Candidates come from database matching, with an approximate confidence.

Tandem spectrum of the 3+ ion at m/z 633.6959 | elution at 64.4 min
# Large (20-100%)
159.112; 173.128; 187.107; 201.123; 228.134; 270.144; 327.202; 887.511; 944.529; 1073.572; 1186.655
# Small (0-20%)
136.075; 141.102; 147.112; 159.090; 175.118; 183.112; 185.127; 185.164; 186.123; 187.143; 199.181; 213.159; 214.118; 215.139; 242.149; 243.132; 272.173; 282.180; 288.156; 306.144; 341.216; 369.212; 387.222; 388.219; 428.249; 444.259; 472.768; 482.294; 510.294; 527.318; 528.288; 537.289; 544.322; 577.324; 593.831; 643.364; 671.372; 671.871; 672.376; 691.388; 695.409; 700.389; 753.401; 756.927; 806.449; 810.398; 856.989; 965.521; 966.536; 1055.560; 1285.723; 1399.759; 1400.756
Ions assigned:
147.112: y1
159.112: a2
173.128: internal-VT-CO
183.112: internal-VT-H2O
185.164: internal-VL-CO
186.123: internal-NV-CO
187.107: b2
201.123: internal-VT
213.159: internal-VL
214.118: internal-NV
215.139: internal-IE-CO
228.134: internal-LN
243.132: internal-IE
270.144: b3-H2O
288.156: b3
327.202: internal-VLN
369.212: b4-H2O
387.222: b4
388.219: y4
428.249: internal-TVLN
444.259: y8^2
472.768: y9^2
482.294: b5-H2O
528.288: y10-H2O^2
537.289: y10^2
544.322: y5
593.831: y11^2
643.364: y12^2
691.388: y6
695.409: b7-H2O
700.389: y13^2
756.927: y14^2
856.989: y16^2
887.511: y8
944.529: y9
1055.560: y10-H2O
1073.572: y10
1186.655: y11
1285.723: y12
1399.759: y13
1400.756: y13+i
Sequences that fit: {"SVTVLNVIEGPVFRPGSK": "99%"}
Modified residues: none | Explained intensity: 84% | Bond coverage: 13 of 17 | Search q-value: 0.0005 | Cleavage: one end was not made by the enzyme | Order taken from the database: S1-V2, P11-V12, P15-S17

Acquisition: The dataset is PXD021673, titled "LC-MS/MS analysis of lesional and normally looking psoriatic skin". Source species: Homo sapiens. The sample: material: healthy skin; clinical group: healthy volunteer. Protease: trypsin. Fragmentation: HCD; instrument: Q Exactive.